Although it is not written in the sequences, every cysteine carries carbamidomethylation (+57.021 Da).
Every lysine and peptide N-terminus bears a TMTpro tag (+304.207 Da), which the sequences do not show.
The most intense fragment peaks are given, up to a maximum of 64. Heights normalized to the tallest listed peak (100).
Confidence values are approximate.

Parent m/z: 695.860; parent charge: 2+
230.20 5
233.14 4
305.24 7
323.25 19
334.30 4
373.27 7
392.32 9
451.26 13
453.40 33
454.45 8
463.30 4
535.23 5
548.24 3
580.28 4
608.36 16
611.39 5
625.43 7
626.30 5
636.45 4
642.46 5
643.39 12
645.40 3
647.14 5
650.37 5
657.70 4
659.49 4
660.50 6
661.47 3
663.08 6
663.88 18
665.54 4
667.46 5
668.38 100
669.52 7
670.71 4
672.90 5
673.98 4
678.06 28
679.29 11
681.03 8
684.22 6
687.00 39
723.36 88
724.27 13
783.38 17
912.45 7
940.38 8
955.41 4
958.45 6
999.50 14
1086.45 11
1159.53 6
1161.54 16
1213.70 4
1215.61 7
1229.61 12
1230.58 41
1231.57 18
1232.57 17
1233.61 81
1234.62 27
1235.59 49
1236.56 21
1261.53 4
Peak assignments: y2 +CK 611.39, y3 +G 668.38, y4 +D 783.38, y6 +SE 999.50, b3 +SSE 608.36, b4 +D 723.36, b6 +GC 940.38, y3-H2O 650.37, a3 580.28, b1 or y4^2+ 392.32, a2 or y1 451.26, p-H2O^2+ 687.00, y3 isotope 669.52, b4 isotope 724.27
Peptide candidates:
- SSEDGCK (prob. 0.99)
Intensity explained: 37%; Bonds covered: 5 of 6; Species: Homo sapiens

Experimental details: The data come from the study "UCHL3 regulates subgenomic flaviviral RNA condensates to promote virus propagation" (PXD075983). The origin of the sample is Homo sapiens. Sample details: strain: HEK293; material: streptavidin pulldown of cell lysate; extract: biotinylated proteins (BASU proximity labelling, streptavidin enrichment); mixed conditions: ZIKV sfRNA-BoxB or control RNA motif, Zika virus or mock infection. The protease here was trypsin. Which instrument and fragmentation? Q Exactive HF and CID. Fragments were measured at unit resolution, so match them within 0.5 m/z.